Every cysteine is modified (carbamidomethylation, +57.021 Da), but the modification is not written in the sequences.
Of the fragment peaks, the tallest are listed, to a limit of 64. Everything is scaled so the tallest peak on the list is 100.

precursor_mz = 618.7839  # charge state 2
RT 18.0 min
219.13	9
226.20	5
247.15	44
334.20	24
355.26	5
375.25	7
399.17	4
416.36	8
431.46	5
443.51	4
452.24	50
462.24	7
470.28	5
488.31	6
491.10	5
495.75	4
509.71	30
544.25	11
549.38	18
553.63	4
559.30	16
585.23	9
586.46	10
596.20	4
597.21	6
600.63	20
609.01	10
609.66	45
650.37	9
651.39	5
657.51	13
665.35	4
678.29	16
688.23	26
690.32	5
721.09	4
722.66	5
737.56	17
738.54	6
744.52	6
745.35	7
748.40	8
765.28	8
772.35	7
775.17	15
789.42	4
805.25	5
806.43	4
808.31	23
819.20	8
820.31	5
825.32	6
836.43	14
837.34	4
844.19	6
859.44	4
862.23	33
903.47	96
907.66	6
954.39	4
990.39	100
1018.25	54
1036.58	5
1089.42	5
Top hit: FADPQESSKPM
Confidence: almost certain, 99%
Competing matches: -
Formula: C53H81N13O19S; Mass error: +3.2 ppm; Share of listed intensity explained: 66%; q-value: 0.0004; Termini: one end was not made by the enzyme
Matched peaks: 219.13 is b2, 247.15 is y2, 334.20 is b3, 375.25 is y3, 452.24 is y8(2+), 462.24 is y4, 509.71 is y9(2+), 544.25 is b10(2+), 549.38 is y5, 559.30 is b5, 609.66 is p-H2O(2+), 678.29 is y6, 688.23 is b6, 775.17 is b7, 789.42 is y7-NH3, 862.23 is b8, 903.47 is y8, 990.39 is b9, 1018.25 is y9, 1089.42 is y10

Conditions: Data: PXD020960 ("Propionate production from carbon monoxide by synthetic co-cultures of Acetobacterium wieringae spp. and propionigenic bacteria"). Species in the dataset: Acetobacterium wieringae and Anaerotignum neopropionicum DSM 3847. Sample conditions: strain: Acetobacterium wieringae strain JM + Anaerotignum neopropionicum DSM 3847; material: cell pellet; treatment: carbon monoxide with 20 mM acetate; medium: basal medium with 1 mM formate, 0.1 g/L yeast extract, 20 mM acetate, CO/N2/CO2 (50:30:20) headspace; time: day 15; extract: SDS lysate, in-gel trypsin digest; fraction: gel slice 1. Digestion of the proteins employed trypsin. Acquisition details: instrument LTQ Orbitrap, fragmentation CID. Expect fragment mass errors of up to 0.5 m/z.